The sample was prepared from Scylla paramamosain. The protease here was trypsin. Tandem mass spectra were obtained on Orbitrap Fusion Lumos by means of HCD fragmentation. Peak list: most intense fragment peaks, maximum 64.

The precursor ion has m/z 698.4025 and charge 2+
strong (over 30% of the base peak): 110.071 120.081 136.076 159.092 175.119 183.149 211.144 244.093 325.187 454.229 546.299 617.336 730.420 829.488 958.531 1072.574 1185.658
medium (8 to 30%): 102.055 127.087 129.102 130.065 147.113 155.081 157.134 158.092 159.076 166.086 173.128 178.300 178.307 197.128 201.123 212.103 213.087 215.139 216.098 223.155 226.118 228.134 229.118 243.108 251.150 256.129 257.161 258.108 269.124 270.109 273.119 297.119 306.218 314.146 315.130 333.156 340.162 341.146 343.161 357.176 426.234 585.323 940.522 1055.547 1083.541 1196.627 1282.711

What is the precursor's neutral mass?
Neutral mass: 1394.790 Da; formula: (m/z − 1.00728) × 2.

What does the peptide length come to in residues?
The peptide is 14 residues long.

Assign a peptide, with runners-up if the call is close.
1. LPLNEVLAGSGAVR (prob. 99%)

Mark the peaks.
175.12 -> y1; 546.30 -> y6; 617.34 -> y7; 730.42 -> y8; 829.49 -> y9; 958.53 -> y10; 1072.57 -> y11; 1185.66 -> y12; 1282.71 -> y13; 211.14 -> b2; 158.09 -> y1-NH3; 257.16 -> y2-NH3; 940.52 -> y10-H2O; 1055.55 -> y11-NH3; 306.22 -> b3-H2O; 183.15 -> a2; 201.12 -> int. EV-CO; 216.10 -> int. AGS; 228.13 -> int. LN; 229.12 -> int. EV; 244.09 -> int. NE; 273.12 -> int. AGSG; 325.19 -> int. PLN; 343.16 -> int. NEV; 357.18 -> int. LNE; 454.23 -> int. PLNE; 102.06 -> immonium E

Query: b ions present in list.
b2.

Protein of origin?
Uncharacterized protein (O3P69_015265, A0AAW0T4L5), residues 855 to 868.

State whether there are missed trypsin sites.
No.